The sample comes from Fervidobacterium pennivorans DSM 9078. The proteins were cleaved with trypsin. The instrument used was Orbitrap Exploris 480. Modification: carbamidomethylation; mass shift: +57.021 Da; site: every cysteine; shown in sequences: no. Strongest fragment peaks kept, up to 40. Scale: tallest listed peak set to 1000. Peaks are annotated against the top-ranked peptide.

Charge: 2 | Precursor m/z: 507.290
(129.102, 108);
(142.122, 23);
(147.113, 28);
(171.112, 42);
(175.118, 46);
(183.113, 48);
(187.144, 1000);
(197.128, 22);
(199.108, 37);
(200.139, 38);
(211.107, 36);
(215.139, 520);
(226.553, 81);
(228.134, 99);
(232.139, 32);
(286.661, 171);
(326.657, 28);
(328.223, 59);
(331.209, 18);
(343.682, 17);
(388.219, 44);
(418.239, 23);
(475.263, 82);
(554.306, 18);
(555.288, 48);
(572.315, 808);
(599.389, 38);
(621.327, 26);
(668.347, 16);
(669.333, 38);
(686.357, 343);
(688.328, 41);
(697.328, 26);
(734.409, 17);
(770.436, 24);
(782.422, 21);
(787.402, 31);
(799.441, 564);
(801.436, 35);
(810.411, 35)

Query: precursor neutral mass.
It comes to 1012.565 Da, via (m/z − 1.00728) × 2.

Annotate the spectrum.
187.144 -> a2, 572.315 -> y6, 799.441 -> y8, 215.139 -> b2, 686.357 -> y7, 286.661 -> y6++, 228.134 -> LN internal, 475.263 -> y5, 328.223 -> b3, 555.288 -> y6-NH3, 175.118 -> y1, 669.333 -> y7-NH3, 200.139 -> LN-CO internal, 232.139 -> y2, 418.239 -> y4, 197.128 -> b2-H2O, 782.422 -> y8-NH3, 331.209 -> y3, 554.306 -> y6-H2O, 343.682 -> y7++, 668.347 -> y7-H2O

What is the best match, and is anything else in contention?
TILNPGSVGR 99%

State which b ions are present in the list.
b2 and b3.